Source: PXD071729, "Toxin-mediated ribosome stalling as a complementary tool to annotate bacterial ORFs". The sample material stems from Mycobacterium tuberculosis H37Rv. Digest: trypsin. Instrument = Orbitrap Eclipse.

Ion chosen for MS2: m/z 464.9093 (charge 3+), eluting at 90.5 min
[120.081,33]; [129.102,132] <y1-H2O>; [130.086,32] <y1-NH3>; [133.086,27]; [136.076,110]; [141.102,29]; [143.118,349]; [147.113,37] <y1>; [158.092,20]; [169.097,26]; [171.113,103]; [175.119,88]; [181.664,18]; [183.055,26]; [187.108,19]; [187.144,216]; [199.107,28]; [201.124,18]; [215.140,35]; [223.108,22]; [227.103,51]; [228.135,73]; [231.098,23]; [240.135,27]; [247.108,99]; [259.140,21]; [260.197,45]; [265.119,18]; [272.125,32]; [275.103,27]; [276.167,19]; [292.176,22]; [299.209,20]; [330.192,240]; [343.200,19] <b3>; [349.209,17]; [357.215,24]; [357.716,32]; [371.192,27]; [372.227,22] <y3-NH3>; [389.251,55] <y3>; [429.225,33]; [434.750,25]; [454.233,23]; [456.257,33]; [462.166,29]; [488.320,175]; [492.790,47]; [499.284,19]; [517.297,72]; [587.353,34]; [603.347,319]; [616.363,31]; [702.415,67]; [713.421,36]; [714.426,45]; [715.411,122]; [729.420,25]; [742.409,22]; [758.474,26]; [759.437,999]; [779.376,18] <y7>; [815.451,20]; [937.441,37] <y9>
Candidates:
1. IQTISASMDGNKK, more likely than not, 70%
2. EYDPELKPATTK as its M+1 isotope, less likely, 15%